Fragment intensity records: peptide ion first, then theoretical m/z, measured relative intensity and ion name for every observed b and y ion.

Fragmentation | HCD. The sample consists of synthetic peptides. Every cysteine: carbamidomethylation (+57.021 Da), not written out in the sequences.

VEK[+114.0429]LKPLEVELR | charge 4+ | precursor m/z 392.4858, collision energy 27
175.119	200	y1
229.118	260	b2
236.132	30	b3++
258.661	70	y4++
288.203	689	y2
351.210	90	b8+++
356.721	20	b5++
384.233	20	b9+++
405.248	30	b6++
417.246	999	y3
428.250	50	y7++
446.942	30	y10+++
461.790	100	b7++
464.941	60	b11+++
471.256	80	b3
492.298	40	y8++
516.314	480	y4
526.311	130	b8++
575.845	20	b9++
584.340	100	b4
645.357	90	y5
696.909	30	b11++
712.435	40	b5
758.441	20	y6
855.493	80	y7
922.572	40	b7
1051.615	50	b8

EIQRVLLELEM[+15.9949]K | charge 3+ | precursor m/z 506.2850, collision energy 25
147.113	20	y1
243.134	140	b2
264.150	20	b4++
268.641	20	y4++
294.148	150	y2
313.685	80	b5++
333.162	20	y5++
370.227	70	b6++
389.704	190	y6++
423.191	150	y3
426.769	40	b7++
446.246	10	y7++
491.290	20	b8++
527.294	20	b4
536.275	440	y4
573.831	140	y9++
626.362	160	b5
637.860	539	y10++
665.317	749	y5
694.403	20	y11++
739.446	190	b6
778.401	999	y6
852.530	70	b7
891.486	110	y7
981.573	30	b8

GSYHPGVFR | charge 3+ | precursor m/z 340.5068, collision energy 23
145.061	90	b2
175.119	40	y1
288.169	280	y5++
322.187	70	y2
356.698	160	y6++
421.256	30	y3
438.230	350	y7++
478.277	100	y4
481.746	130	y8++
575.330	999	y5
712.389	10	y6

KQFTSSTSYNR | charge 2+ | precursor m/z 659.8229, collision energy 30
175.119	140	y1
257.161	140	b2
404.229	100	b3
458.212	30	y8++
505.277	30	b4
539.257	80	y4
595.775	60	y10++
640.305	110	y5
727.337	180	y6
814.369	300	y7
915.417	569	y8
1062.485	999	y9
1144.527	30	b10
1190.544	450	y10

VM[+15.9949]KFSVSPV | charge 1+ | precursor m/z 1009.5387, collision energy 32
215.139	453	y2
247.111	895	b2
302.171	325	y3
375.206	697	b3
522.274	999	b4
609.307	906	b5
635.340	116	y6
708.375	941	b6
763.435	523	y7
795.407	918	b7
892.460	93	b8
910.470	395	y8

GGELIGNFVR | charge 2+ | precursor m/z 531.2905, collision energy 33
115.050	150	b2
175.119	100	y1
244.093	480	b3
274.187	30	y2
353.206	10	y6++
357.177	260	b4
421.256	40	y3
470.261	20	b5
535.299	60	y4
592.320	999	y5
705.404	589	y6
818.488	160	y7

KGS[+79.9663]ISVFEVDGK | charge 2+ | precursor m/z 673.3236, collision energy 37
147.113	280	y1
186.124	490	b2
204.134	999	y2
319.161	569	y3
353.122	30	b3
418.230	320	y4
547.272	180	y5
553.238	20	b5
652.307	50	b6
694.341	290	y6
793.409	110	y7
799.375	70	b7
880.441	240	y8
928.418	60	b8
993.525	80	y9
1027.486	20	b9

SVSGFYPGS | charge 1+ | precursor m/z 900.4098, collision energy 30
187.108	80	b2
260.124	999	y3
331.161	80	b4
423.187	460	y4
478.230	180	b5
641.293	70	b6

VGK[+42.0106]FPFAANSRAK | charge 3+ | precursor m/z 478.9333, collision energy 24
147.113	20	y1
157.097	70	b2
323.685	50	y6++
327.203	190	b3
359.204	50	y7++
359.700	30	b6++
395.218	30	b7++
432.738	20	y8++
461.283	30	y4
474.271	70	b4
481.264	410	y9++
554.799	589	y10++
571.324	60	b5
575.326	110	y5
639.851	280	y11++
646.363	120	y6
668.362	999	y12++
717.400	120	y7
718.392	80	b6
789.429	40	b7
864.469	30	y8
961.521	100	y9
1108.590	20	y10

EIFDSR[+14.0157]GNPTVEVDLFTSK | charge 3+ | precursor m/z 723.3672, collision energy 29
147.113	20	y1
234.145	60	y2
243.134	170	b2
298.176	20	y5++
335.193	80	y3
467.225	30	b8++
482.261	130	y4
566.275	60	b10++
595.345	180	y5
618.330	190	y11++
710.372	260	y6
809.440	310	y7
832.436	290	y15++
889.950	170	y16++
933.442	220	b8
938.483	669	y8
963.484	999	y17++
1037.551	480	y9
1131.543	30	b10
1138.599	90	y10
1235.652	60	y11